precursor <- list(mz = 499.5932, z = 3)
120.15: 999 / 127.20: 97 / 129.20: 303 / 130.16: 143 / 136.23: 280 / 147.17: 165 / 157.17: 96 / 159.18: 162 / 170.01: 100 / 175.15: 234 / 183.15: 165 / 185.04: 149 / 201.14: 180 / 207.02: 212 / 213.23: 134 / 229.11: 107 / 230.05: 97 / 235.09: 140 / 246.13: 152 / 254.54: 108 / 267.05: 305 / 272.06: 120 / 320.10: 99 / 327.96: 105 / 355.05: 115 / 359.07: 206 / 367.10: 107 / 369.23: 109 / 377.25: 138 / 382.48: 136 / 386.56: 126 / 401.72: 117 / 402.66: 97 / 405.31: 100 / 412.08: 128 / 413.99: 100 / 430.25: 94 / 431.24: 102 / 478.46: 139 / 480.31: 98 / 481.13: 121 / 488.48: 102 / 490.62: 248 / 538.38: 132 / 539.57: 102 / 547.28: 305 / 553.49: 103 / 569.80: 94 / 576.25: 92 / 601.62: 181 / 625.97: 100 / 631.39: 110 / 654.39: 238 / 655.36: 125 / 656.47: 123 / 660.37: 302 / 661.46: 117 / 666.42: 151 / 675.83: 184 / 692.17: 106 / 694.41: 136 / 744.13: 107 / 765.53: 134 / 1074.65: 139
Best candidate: FFKDLGEDDALVK
Match confidence: 99%
PTMs: none
Elemental formula: C69H105N15O22
Calculated mass: 1495.7559 Da
Share of listed intensity explained: 31%
Assigned peaks: 120.15 (Imm-F), 129.20 (y1-18), 147.17 (y1), 246.13 (y2), 267.05 (a2), 355.05 (b6(2+)), 405.31 (b3-18), 430.25 (y4), 480.31 (y9(2+)), 569.80 (b10(2+)), 660.37 (y6), 661.46 (y6 13C), 675.83 (b12(2+) or y12(2+)), 1074.65 (y10)

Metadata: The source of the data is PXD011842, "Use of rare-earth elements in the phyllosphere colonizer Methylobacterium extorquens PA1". organism=Methylorubrum extorquens PA1. The sample: strain: PA1; material: bacterial cells. Cleavage enzyme: trypsin. The instrument was Orbitrap Fusion, and the fragmentation method was HCD. Fragment tolerance: 0.5 m/z.